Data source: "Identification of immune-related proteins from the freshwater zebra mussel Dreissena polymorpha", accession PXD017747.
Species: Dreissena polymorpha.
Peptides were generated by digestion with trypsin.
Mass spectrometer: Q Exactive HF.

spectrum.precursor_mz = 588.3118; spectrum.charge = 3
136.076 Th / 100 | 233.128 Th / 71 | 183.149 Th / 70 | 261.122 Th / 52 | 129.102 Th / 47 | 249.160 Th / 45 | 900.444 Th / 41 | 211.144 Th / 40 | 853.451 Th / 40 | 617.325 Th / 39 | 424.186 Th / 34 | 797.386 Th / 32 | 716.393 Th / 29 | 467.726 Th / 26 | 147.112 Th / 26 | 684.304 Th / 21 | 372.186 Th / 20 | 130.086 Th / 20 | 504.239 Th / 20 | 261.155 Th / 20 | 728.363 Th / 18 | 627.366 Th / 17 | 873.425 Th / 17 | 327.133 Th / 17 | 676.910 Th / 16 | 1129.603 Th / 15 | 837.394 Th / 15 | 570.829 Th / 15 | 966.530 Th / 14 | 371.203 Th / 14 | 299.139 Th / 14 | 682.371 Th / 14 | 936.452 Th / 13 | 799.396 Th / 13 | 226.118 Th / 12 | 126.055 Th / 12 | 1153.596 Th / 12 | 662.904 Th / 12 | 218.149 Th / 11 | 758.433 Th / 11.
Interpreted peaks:
y1: 147.112
y2: 261.155
y4: 504.239
y5: 617.325
y6: 716.393
y7: 853.451
y8: 966.530
y9: 1129.603
y11++: 728.363
b2: 211.144
b6: 797.386
y1-H2O: 129.102
y1-NH3: 130.086
y3-H2O: 371.203
y3-NH3: 372.186
a2: 183.149
int(PY-CO): 233.128
int(PY): 261.122
int(YY-CO): 299.139
int(YY): 327.133
int(PYY): 424.186
int(PPYYY): 684.304
int(PYYYIH): 837.394
imm. Y: 136.076
Rank 1: IPPYYYIHVLDQNK
How sure: 0.99
Runners-up: none found
Modifications: none; Elemental formula: C85H123N19O22; Calculated monoisotopic mass: 1761.9090 Da; Precursor mass error: +2.6 ppm; Explained intensity: 73%; Backbone bonds with an ion: 10 of 13; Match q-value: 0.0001; From protein: Major vault protein (DPMN_006608, A0A9D4MVN2); Position in protein: 15-28; Taxon: Dreissena polymorpha